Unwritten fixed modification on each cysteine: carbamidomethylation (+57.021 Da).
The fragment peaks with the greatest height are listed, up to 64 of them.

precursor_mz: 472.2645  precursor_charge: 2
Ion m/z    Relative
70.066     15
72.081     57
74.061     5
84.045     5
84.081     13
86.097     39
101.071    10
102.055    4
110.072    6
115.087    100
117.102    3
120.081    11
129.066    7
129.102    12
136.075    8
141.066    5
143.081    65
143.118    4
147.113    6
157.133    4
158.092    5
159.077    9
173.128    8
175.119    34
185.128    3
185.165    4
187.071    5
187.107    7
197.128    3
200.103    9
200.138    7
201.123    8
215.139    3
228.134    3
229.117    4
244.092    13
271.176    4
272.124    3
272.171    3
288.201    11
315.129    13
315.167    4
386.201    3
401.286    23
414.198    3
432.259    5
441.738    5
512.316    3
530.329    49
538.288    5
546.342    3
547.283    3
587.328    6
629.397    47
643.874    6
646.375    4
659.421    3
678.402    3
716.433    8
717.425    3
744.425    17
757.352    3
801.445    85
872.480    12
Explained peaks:
  175.119 y1 +R
  288.201 y2 +L
  401.286 y3 +L
  530.329 y4 +E
  629.397 y5 +V
  744.425 y6 +D
  801.445 y7 +G
  872.480 y8 +A
  143.081 b2 +AA
  200.103 b3 +G
  315.129 b4 +D
  414.198 b5 +V
  158.092 y1-17
  271.176 y2-17
  512.316 y4-18
  115.087 a2
  386.201 a5
  101.071 internal AG-28
  129.066 internal AG
  201.123 internal VE-28
  229.117 internal VE
  244.092 internal AGD
  272.124 internal GDV
  72.081 Imm-V
  84.045 Imm-E-18
  86.097 Imm-L/I
  102.055 Imm-E
Sequence: AAGDVELLR
Estimated probability: 0.99
Modified residues: none | Chemical formula: C40H70N12O14 | Error: +1.1 ppm | Explained intensity: 75% | Cleavages seen: 8 of 8 | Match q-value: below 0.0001 | Source protein: Riboflavin biosynthesis protein (RAM_32420, A0A9R0P275) | Position in protein: 115-123 | Organism: Amycolatopsis mediterranei | Neutral mass: 942.514 Da | Order taken from the database: none

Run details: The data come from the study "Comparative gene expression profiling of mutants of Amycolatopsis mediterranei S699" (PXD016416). Derived from Amycolatopsis mediterranei S699. Recorded for this sample: material: cells. The digest was prepared with trypsin. The instrument used was Q Exactive.